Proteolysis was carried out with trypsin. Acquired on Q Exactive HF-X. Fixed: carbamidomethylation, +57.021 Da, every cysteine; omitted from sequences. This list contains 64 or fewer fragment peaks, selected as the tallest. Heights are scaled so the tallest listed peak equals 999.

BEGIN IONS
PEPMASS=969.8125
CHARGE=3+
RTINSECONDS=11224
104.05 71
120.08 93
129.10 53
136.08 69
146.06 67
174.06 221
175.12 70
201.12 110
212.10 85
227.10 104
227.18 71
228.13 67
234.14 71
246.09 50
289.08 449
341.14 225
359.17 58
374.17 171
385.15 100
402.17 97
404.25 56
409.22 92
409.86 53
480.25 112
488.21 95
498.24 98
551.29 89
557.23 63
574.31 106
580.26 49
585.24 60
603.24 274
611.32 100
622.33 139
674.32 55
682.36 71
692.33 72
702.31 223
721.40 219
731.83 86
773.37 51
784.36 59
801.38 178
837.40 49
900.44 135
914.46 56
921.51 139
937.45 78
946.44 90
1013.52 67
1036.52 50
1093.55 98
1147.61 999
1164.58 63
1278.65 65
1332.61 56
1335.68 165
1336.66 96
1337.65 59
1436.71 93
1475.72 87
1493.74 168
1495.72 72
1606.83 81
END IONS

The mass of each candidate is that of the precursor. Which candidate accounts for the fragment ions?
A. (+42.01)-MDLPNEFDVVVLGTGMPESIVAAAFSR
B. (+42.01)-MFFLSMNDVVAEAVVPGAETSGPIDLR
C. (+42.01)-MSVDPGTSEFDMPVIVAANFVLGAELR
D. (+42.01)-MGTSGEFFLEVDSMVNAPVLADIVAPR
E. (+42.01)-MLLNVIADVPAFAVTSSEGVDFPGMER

(A)

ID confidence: 99%
Identified fragments:
| m/z | ion |
|---|---|
| 104.05 | M immonium |
| 120.08 | F immonium |
| 146.06 | a1 |
| 174.06 | b1 |
| 175.12 | y1 |
| 201.12 | internal SI |
| 212.10 | internal PN |
| 227.10 | internal PE |
| 289.08 | b2 |
| 341.14 | internal PNE |
| 374.17 | a3 |
| 402.17 | b3 |
| 409.22 | y3 |
| 480.25 | y4 |
| 488.21 | internal PNEF |
| 551.29 | y5 |
| 574.31 | y11++ |
| 603.24 | internal PNEFD |
| 622.33 | y6 |
| 702.31 | internal PNEFDV |
| 721.40 | y7 |
| 921.51 | y9 |
| 1147.61 | y11 |
| 1278.65 | y12 |
| 1335.68 | y13 |
| 1436.71 | y14 |
| 1475.72 | y15-H2O |
| 1493.74 | y15 |
| 1606.83 | y16 |